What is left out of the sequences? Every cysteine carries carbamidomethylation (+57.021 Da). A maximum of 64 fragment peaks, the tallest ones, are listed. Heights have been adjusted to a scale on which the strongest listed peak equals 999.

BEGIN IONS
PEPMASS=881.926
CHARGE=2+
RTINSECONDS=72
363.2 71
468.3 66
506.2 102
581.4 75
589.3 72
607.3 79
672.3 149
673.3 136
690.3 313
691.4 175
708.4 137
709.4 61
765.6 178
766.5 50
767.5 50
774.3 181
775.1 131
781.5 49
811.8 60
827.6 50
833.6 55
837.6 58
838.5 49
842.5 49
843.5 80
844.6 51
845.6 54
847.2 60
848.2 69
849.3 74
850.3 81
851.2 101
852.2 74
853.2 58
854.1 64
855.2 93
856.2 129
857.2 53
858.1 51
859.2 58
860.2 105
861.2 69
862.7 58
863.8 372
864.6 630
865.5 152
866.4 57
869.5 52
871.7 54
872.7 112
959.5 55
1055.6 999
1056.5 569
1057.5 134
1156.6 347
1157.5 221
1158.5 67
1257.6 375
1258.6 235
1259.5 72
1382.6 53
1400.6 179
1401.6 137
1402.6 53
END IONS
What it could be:
* NTFE(me)TTPDYVLSAYK (confidence 90%)
PTMs: methylation on E4
Cleavages seen: 9 of 14
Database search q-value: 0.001
Order not fixed by the main ion series: N1-T2, P7-D8, Y9-V10, A13-K15
Explained peaks:
468.3 → y4
581.4 → y5
843.5 → y7
1055.6 → y9
1156.6 → y10
1257.6 → y11
1400.6 → y12
774.3 → y13++
506.2 → b4
607.3 → b5
708.4 → b6
1382.6 → b12
765.6 → y13-H2O++
589.3 → b5-H2O
690.3 → b6-H2O
872.7 → prec-H2O++
709.4 → b6 iso1
844.6 → y7 iso1
1056.5 → y9 iso1
1157.5 → y10 iso1
1258.6 → y11 iso1
1401.6 → y12 iso1

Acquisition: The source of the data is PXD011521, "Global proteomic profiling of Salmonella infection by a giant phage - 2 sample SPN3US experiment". Enzyme used for proteolysis: trypsin. Instrument = LTQ Orbitrap Velos. Fragment tolerance: 0.5 m/z.